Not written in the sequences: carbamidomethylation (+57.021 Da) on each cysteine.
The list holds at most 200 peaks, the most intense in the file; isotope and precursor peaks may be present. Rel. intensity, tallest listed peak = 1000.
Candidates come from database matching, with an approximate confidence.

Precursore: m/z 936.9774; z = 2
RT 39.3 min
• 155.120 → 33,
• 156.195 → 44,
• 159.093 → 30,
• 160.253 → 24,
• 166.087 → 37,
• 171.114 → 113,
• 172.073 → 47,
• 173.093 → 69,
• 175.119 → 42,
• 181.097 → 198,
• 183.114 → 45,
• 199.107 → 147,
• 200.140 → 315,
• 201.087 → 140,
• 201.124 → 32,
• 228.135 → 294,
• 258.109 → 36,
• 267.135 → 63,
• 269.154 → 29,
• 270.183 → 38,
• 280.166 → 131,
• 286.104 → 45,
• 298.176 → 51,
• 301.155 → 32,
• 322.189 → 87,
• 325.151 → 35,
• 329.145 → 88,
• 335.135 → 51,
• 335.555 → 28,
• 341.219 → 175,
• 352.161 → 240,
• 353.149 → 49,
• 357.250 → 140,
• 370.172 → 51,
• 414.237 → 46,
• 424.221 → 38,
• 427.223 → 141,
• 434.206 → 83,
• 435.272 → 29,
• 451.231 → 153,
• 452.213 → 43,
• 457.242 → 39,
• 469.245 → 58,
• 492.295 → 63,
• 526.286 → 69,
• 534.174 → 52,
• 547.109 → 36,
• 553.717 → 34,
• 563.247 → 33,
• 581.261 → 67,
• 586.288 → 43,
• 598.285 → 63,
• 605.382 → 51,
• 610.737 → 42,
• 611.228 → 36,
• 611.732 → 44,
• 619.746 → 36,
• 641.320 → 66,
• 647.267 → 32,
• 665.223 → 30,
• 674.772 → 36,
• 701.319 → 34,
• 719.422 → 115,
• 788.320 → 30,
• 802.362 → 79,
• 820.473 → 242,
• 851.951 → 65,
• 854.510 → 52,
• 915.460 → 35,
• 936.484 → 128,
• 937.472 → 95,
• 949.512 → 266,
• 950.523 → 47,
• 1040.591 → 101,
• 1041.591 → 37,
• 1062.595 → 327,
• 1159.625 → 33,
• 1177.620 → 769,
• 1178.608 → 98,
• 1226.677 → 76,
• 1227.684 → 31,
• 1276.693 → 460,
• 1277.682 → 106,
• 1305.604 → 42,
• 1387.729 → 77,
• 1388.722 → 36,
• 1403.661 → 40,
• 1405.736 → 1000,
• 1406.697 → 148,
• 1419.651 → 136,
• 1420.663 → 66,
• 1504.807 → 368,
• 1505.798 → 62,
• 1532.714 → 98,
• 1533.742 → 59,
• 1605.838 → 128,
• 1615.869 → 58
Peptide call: NIIINQDFLTDEYFK
Confidence: 90%
Could also be: nothing close
Modified residues: none | Monoisotopic mass: 1871.9305 Da | Precursor mass error: +5.2 ppm | Share of listed intensity explained: 14% | Measured neutral mass: 1871.940 Da | Residues the ladder does not order: N1-I2, Q6-F8, Y13-K15
Ions assigned:
* 200.14 = a2
* 228.14 = b2
* 341.22 = b3
* 457.24 = y3
* 586.29 = y4
* 701.32 = y5
* 802.36 = y6
* 915.46 = y7
* 1305.60 = y10
* 1419.65 = y11
* 1420.66 = y11 iso1
* 1532.71 = y12
Probable co-eluting peptide: GNPTVEVDLETNLGIFR/2 at m/z 937.49, with b2 172.07, y1 175.12, y2 322.19, b4 370.17, y3 435.27, b5 469.25, y4 492.30, b6 598.29, y5 605.38, y6 719.42, y7 820.47, y8 949.51, y9 1062.60, y10 1177.62, y11 1276.69, y12 1405.74, y13 1504.81

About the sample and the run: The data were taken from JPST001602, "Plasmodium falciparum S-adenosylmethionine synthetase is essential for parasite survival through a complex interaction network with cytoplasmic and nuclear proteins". Biotin labelling (50 µM); streptavidin bead enrichment; SP3 tryptic digestion; nanoLC on HSS-T3 C18 with a 40-min gradient; Orbitrap Exploris 480 positive-mode DDA Top10; label-free quantification in MaxQuant; three technical replicates. Sample details: organism: Plasmodium falciparum; strain: NF54; extract: streptavidin pull-down of biotinylated proteins; method: nanoLC-MS/MS Orbitrap Exploris 480 DDA positive mode. The proteins had been digested by trypsin. Fragmentation was carried out by HCD.